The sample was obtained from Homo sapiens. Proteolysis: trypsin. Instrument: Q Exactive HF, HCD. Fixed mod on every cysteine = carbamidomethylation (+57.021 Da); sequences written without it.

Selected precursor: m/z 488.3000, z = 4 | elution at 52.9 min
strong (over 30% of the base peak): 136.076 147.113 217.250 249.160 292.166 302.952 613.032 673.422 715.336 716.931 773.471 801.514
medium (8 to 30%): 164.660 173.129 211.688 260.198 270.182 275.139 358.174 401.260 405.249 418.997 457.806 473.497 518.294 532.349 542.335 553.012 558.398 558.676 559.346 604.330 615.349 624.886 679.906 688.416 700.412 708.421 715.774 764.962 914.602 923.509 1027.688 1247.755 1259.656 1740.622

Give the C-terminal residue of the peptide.
The residue is lysine (K).

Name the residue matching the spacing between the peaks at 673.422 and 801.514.
Here the gap is 128.092, a match for lysine (K) with its residue mass of 128.095.

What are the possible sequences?
IYKIGQGYLIKDGKLIK, very strong

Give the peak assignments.
y_1 +K at 147.113, y_2 +I at 260.198, y_5 +GKL at 558.398, y_6 +D at 673.422, y_7 +K at 801.514, y_7^2 at 401.260, y_8 +I at 914.602, y_8^2 at 457.806, y_9 +L at 1027.688, y_11 +GY at 1247.755, y_12^2 +Q at 688.416, y_13^2 +G at 716.931, y_14^2 +I at 773.471, y_15^3 +K at 558.676, y_16^3 +Y at 613.032, b_3 +IYK at 405.249, b_8 at 923.509, y_12-NH3^2 at 679.906, y_13-NH3^2 at 708.421, y_14-NH3^2 at 764.962, a_2 at 249.160, int(YK) at 292.166, imm. Y at 136.076

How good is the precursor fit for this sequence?
theoretical_mz=488.3001; error=-0.2 ppm.

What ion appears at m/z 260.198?
m/z 260.198 is y_2: the last 2 residues (IK), charge 1+.

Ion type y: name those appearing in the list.
y1, y2, y5, y6, y7, y8, y9, y11, y12, y13, y14, y15 and y16.

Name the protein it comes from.
Large ribosomal subunit protein uL3 (RPL3, P39023), residues 284 to 300.